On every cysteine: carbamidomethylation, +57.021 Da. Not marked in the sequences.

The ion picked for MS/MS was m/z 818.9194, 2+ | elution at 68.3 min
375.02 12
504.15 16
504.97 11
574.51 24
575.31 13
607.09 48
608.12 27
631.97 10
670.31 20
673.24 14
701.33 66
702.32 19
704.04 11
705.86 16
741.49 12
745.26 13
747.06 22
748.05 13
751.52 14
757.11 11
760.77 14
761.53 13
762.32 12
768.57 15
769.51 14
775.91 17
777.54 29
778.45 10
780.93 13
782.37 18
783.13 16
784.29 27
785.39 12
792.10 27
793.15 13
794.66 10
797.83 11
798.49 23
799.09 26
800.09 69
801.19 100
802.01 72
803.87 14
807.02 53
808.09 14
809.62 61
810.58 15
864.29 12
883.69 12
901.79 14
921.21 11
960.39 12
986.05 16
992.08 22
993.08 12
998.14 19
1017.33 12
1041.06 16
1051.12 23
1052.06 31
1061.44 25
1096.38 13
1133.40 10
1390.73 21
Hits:
- VFSEITDEIVEVEK: very likely, 90%
Mods: none | Formula: C73H117N15O27 | Monoisotopic mass: 1635.8243 Da | Matched intensity: 12% | Cleavages seen: 6 of 13 | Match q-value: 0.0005 | Precursor neutral mass: 1635.824 Da | Residues the ladder does not order: V1-F2, S3-I5, D7-E8, I9-V10, V12-K14
Marked peaks:
375.02 12 y3
504.15 16 y4
504.97 11 ?
574.51 24 ?
575.31 13 ?
607.09 48 ?
608.12 27 ?
631.97 10 ?
670.31 20 ?
673.24 14 ?
701.33 66 ?
702.32 19 ?
704.04 11 ?
705.86 16 ?
741.49 12 ?
745.26 13 ?
747.06 22 ?
748.05 13 ?
751.52 14 ?
757.11 11 ?
760.77 14 ?
761.53 13 ?
762.32 12 ?
768.57 15 ?
769.51 14 ?
775.91 17 ?
777.54 29 ?
778.45 10 ?
780.93 13 ?
782.37 18 ?
783.13 16 ?
784.29 27 ?
785.39 12 ?
792.10 27 ?
793.15 13 ?
794.66 10 ?
797.83 11 ?
798.49 23 ?
799.09 26 ?
800.09 69 ?
801.19 100 ?
802.01 72 ?
803.87 14 ?
807.02 53 ?
808.09 14 ?
809.62 61 precursor-H2O(2+)
810.58 15 ?
864.29 12 ?
883.69 12 ?
901.79 14 ?
921.21 11 b8
960.39 12 y8
986.05 16 ?
992.08 22 ?
993.08 12 ?
998.14 19 ?
1017.33 12 ?
1041.06 16 ?
1051.12 23 ?
1052.06 31 ?
1061.44 25 y9
1096.38 13 ?
1133.40 10 b10
1390.73 21 y12

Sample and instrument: Digest: trypsin. Fragmentation | CID. Fragment tolerance: 0.5 m/z.